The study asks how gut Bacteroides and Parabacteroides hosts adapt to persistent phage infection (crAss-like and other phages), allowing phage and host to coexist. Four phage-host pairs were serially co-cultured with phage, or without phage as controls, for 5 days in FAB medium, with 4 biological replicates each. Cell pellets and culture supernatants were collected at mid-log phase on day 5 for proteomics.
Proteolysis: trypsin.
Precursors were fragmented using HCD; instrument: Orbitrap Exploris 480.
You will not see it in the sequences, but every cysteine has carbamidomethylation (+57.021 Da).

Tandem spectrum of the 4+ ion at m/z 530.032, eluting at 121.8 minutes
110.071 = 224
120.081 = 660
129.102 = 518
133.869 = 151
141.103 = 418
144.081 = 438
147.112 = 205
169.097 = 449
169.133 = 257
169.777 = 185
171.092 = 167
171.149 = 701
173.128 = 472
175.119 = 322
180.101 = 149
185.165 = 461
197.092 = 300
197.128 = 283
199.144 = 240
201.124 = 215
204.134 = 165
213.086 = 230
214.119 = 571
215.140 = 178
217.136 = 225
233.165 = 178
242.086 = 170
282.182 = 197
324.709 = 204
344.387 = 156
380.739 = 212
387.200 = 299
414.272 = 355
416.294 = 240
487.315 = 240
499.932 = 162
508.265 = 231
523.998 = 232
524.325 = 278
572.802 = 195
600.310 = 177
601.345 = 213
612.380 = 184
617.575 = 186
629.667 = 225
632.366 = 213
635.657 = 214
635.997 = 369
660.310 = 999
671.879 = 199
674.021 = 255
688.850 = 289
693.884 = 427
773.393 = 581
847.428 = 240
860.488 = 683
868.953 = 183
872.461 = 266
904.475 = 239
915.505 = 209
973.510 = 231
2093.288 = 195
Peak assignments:
147.112: y1
204.134: y2
660.310: y6
773.393: y7
387.200: y7++
872.461: y8
973.510: y9
214.119: b2
572.802: b11++
129.102: y1-H2O
197.092: b2-NH3
110.071: H immonium
120.081: F immonium
First choice: VNPATISKDAFTVLGFDHGK
Match confidence: 0.90
Mods: none; Elemental formula: C96H149N25O29; Calculated monoisotopic mass: 2116.0953 Da; Share of listed intensity explained: 28%; Backbone bonds with an ion: 7 of 19; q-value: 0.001; Precursor neutral mass: 2116.099 Da; Order taken from the database: V1-N2, P3-F11, G15-H18